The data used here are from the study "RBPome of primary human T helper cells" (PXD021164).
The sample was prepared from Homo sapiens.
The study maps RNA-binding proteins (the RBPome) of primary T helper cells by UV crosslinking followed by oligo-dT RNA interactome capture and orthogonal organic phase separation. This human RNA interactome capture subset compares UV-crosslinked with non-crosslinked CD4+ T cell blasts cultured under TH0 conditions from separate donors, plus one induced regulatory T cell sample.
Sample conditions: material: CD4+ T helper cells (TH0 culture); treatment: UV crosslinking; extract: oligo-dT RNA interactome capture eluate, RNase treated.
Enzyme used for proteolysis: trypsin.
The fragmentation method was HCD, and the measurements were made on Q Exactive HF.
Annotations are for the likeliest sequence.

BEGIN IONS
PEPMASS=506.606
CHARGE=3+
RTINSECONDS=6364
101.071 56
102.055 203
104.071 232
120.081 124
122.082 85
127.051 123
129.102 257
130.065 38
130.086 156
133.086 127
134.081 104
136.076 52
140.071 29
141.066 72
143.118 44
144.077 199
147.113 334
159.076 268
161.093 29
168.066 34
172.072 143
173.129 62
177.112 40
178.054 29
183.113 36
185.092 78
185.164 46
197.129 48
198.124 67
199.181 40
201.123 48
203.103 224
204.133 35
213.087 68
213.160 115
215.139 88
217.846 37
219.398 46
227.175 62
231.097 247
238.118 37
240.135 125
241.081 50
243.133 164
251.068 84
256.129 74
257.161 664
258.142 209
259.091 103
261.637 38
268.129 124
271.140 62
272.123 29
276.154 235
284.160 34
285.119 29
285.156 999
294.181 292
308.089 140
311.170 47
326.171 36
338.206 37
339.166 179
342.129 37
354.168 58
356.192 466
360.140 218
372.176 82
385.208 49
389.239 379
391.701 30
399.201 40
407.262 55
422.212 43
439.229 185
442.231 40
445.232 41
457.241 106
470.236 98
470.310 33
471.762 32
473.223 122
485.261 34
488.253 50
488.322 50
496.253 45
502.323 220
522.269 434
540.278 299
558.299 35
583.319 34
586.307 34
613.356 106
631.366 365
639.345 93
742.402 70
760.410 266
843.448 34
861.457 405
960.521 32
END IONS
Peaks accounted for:
m/z 102.06: Imm-E
m/z 129.10: y1-H2O+
m/z 130.09: y1-NH3+
m/z 144.08: a1+
m/z 147.11: y1+
m/z 172.07: b1+
m/z 173.13: TV-CO internal
m/z 183.11: TV-H2O internal
m/z 185.09: TT-H2O internal
m/z 199.18: IL-CO internal
m/z 201.12: TV internal
m/z 203.10: TT internal
m/z 213.09: TE-H2O internal
m/z 215.14: EI-CO internal
m/z 227.18: IL internal
m/z 231.10: TE internal
m/z 241.08: EE-H2O internal
m/z 243.13: EI internal
m/z 257.16: a2+
m/z 258.14: y2-H2O+
m/z 259.09: EE internal
m/z 268.13: b2-NH3+
m/z 276.15: y2+
m/z 285.16: b2+
m/z 339.17: b3-NH3+
m/z 342.13: TEE-H2O internal
m/z 354.17: EEI-H2O internal
m/z 356.19: b3+
m/z 360.14: TEE internal
m/z 372.18: EEI internal
m/z 389.24: y3+
m/z 439.23: b4-H2O+
m/z 457.24: b4+
m/z 471.76: y8-H2O++
m/z 473.22: TEEI internal
m/z 485.26: EEIL internal
m/z 502.32: y4+
m/z 540.28: b5-H2O+
m/z 613.36: y5-H2O+
m/z 631.37: y5+
m/z 639.35: b6-H2O+
m/z 742.40: y6-H2O+
m/z 760.41: y6+
m/z 843.45: y7-H2O+
m/z 861.46: y7+
m/z 960.52: y8+
Candidates, best first:
#1 [Carbamidomethyl]-NLATTVTEEILEK (90%)
Theoretical neutral mass: 1516.7985 Da | Backbone bonds with an ion: 12 of 12 | Organism: Homo sapiens | Neutral mass: 1516.796 Da